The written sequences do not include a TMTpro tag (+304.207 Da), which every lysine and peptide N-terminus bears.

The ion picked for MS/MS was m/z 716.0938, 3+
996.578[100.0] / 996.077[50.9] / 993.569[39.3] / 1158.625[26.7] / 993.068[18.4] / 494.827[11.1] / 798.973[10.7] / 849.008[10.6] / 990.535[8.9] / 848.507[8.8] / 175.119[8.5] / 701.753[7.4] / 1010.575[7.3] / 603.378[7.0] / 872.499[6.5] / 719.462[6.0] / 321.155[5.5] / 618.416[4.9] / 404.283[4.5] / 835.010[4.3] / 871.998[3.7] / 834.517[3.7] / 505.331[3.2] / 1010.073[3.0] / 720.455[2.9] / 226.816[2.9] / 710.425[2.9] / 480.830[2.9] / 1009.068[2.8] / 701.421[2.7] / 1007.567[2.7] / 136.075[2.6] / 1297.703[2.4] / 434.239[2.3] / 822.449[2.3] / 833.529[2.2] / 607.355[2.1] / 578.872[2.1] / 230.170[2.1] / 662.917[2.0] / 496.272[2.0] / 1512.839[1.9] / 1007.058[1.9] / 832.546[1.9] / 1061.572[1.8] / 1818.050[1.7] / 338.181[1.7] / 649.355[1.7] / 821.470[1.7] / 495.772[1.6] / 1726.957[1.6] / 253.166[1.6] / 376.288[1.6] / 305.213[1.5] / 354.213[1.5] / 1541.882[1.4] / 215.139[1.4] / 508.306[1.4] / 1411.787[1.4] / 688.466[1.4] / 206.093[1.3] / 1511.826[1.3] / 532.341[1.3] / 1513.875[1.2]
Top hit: VTLTLRPAPANTGVIYR - 0.99
Mods: only the fixed ones; Molecular formula: C91[13C]7H165N25[15N]2O26; Monoisotopic mass: 2145.2595 Da; Explained intensity: 35%
Annotation:
996.578[100.0] <unassigned> / 996.077[50.9] <unassigned> / 993.569[39.3] <unassigned> / 1158.625[26.7] <y(11)> / 993.068[18.4] <unassigned> / 494.827[11.1] <b(6) 2+> / 798.973[10.7] <b(13) 2+> / 849.008[10.6] <b(14) 2+ M+1> / 990.535[8.9] <y(9)> / 848.507[8.8] <b(14) 2+> / 175.119[8.5] <y(1)> / 701.753[7.4] <unassigned> / 1010.575[7.3] <unassigned> / 603.378[7.0] <unassigned> / 872.499[6.5] <y(16) 2+ M+1> / 719.462[6.0] <b(4)> / 321.155[5.5] <y(2)-NH3> / 618.416[4.9] <b(3)> / 404.283[4.5] <b(1)> / 835.010[4.3] <unassigned> / 871.998[3.7] <y(16) 2+> / 834.517[3.7] <unassigned> / 505.331[3.2] <b(2)> / 1010.073[3.0] <unassigned> / 720.455[2.9] <unassigned> / 226.816[2.9] <unassigned> / 710.425[2.9] <unassigned> / 480.830[2.9] <unassigned> / 1009.068[2.8] <unassigned> / 701.421[2.7] <unassigned> / 1007.567[2.7] <unassigned> / 136.075[2.6] <immonium Y> / 1297.703[2.4] <y(12)-NH3> / 434.239[2.3] <y(3)-NH3> / 822.449[2.3] <y(7)> / 833.529[2.2] <unassigned> / 607.355[2.1] <y(5)> / 578.872[2.1] <b(8) 2+> / 230.170[2.1] <unassigned> / 662.917[2.0] <b(10) 2+> / 496.272[2.0] <y(9) 2+ M+1> / 1512.839[1.9] <y(14)-NH3 M+1> / 1007.058[1.9] <unassigned> / 832.546[1.9] <b(5)> / 1061.572[1.8] <y(10)> / 1818.050[1.7] <unassigned> / 338.181[1.7] <y(2)> / 649.355[1.7] <y(12)-NH3 2+> / 821.470[1.7] <y(15) 2+> / 495.772[1.6] <y(9) 2+> / 1726.957[1.6] <unassigned> / 253.166[1.6] <unassigned> / 376.288[1.6] <a(1)> / 305.213[1.5] <tag ion> / 354.213[1.5] <unassigned> / 1541.882[1.4] <unassigned> / 215.139[1.4] <unassigned> / 508.306[1.4] <unassigned> / 1411.787[1.4] <unassigned> / 688.466[1.4] <unassigned> / 206.093[1.3] <unassigned> / 1511.826[1.3] <y(14)-NH3> / 532.341[1.3] <unassigned> / 1513.875[1.2] <unassigned>

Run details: Digestion of the proteins employed trypsin. MS instrument: Orbitrap Fusion Lumos.